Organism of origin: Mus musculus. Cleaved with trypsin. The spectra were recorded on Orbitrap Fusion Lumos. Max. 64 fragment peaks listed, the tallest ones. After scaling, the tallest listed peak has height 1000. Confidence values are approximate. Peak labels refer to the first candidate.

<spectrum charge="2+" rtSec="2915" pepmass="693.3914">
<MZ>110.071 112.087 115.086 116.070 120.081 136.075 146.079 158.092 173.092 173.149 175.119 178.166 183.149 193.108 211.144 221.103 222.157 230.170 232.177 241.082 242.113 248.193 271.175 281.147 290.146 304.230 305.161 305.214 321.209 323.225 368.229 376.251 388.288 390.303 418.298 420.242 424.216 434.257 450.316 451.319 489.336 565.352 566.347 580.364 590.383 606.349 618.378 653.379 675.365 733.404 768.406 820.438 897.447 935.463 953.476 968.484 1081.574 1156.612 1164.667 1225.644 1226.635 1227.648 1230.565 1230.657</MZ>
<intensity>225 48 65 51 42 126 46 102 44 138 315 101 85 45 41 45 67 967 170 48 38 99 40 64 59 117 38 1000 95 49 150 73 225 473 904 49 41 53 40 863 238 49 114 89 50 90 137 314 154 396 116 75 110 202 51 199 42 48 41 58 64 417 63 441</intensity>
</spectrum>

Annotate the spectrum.
tag ion	305.214
b1+	418.298
y1+	451.319
a1+	390.303
b4+	733.404
y3+	653.379
b2+	489.336
b6+	935.463
y6+	968.484
b3+	618.378
y4+	768.406
y2+	566.347
y5+	897.447
b5+	820.438
a3+	590.383

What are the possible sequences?
(tmtpro)-LAEDSDK(tmtpro) - 99%

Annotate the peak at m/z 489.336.
The ion b2+ accounts for m/z 489.336: the first 2 residues (LA), charge 1+.

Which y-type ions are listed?
y1, y2, y3, y4, y5 and y6.